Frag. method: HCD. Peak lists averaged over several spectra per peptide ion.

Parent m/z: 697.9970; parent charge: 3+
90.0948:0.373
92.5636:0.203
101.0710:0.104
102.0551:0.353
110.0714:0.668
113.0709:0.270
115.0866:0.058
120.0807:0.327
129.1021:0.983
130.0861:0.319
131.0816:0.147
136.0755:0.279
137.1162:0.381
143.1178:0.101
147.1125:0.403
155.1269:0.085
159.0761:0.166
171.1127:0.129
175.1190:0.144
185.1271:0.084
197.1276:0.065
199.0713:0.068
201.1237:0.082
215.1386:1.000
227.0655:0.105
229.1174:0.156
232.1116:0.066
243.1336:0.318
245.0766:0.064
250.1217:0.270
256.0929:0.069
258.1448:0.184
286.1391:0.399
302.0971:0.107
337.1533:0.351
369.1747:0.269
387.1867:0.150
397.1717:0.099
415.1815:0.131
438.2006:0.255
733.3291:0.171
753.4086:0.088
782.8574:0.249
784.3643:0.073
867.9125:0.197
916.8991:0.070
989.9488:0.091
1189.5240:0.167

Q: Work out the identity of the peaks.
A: 147.11 = y1 +K | 250.12 = y2 +C | 337.15 = y3 +S | 438.20 = y4 +T | 733.33 = y12 2+ | 782.86 = y13 2+ +V | 867.91 = y15 2+ +GI | 989.95 = y17 2+ +ED | 243.13 = b2 +IE | 415.18 = b4 +DG | 129.10 = y1-H2O | 130.09 = y1-NH3 | 232.11 = y2-H2O | 397.17 = b4-H2O | 215.14 = a2 | 387.19 = a4 | 143.12 = int. GI-CO | 171.11 = int. GI | 201.12 = int. VE-CO | 227.07 = int. ED-H2O | 229.12 = int. VE | 245.08 = int. ED | 286.14 = int. DGI | 302.10 = int. EDG | 102.06 = E immonium | 110.07 = H immonium | 120.08 = F immonium

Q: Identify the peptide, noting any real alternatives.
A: IEDGIVEFHRNNETTSCK
Confidence: 0.99
Alternatives: -